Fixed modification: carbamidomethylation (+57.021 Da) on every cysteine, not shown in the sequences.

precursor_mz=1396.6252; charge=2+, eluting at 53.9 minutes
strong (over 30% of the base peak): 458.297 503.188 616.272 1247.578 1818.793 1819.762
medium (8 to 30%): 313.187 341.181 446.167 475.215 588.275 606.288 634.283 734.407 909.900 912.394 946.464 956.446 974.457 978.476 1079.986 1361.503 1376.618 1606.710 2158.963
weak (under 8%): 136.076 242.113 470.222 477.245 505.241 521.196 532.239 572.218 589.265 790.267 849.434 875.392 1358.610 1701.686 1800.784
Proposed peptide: EGGYGGLPSGVPDTEEPGDEDFEPTIK
Assignment confidence: 0.90
Molecular formula: C121H178N28O48
Monoisotopic mass: 2791.2348 Da
Explained intensity: 82%
Backbone bonds with an ion: 11 of 26
Residues the ladder does not order: E1-G6, P8-G10, P12-D13, T14-E15, P17-D19, F22-E23, P24-K27
Fragment assignments: imm(Y) = 136.076, internal PSG = 242.113, internal PSGV = 341.181, b5-H2O = 446.167, y4 = 458.297, internal FEPT = 475.215, b6-H2O = 503.188, b6 = 521.196, internal PDTEE = 572.218, a7 = 606.288, b7-H2O = 616.272, b7 = 634.283, y6 = 734.407, y7 = 849.434, b10 = 875.392, y16(2+) = 909.900, a11 = 946.464, b11-H2O = 956.446, b11 = 974.457, y8 = 978.476, y20(2+) = 1079.986, y11 = 1247.578, y12-H2O = 1358.610, y12 = 1376.618, y14 = 1606.710, y16-H2O = 1800.784, y16 = 1818.793, y20 = 2158.963

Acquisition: Proteolysis was carried out with trypsin. Which fragmentation method? HCD.